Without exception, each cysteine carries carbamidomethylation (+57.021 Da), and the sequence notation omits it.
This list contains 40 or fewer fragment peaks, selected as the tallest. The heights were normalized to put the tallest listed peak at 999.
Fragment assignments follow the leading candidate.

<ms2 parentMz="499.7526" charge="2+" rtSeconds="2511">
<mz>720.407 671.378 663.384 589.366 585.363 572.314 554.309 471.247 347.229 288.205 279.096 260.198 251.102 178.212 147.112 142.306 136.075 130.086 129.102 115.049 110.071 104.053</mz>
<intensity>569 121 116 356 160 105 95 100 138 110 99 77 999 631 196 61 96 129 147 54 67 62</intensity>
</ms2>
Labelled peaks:
a2 251.102
y5 720.407
y4 589.366
y1 147.112
y1-H2O 129.102
y3 347.229
y1-NH3 130.086
b2 279.096
immonium Y 136.075
y2 260.198
immonium M 104.053
Sequences that fit:
#1 DYMK[+114.0429]SIK (99%)
PTMs: a diglycine remnant of ubiquitin on K4
Elemental formula: C43H71N11O14S
Theoretical neutral mass: 997.4903 Da
Mass error: +0.4 ppm
Bonds covered: 5 of 6
Observed mass: 997.491 Da
Order not shown by the fragments: D1-Y2

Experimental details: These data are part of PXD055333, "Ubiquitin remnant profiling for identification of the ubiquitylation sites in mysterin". The biological source of the sample is Homo sapiens. Experimental condition: strain: HEK293T; material: cells; extract: K-ε-GG ubiquitin remnant peptide enrichment. Cleavage enzyme: trypsin. MS2 spectra: HCD, acquired on Orbitrap Fusion Lumos.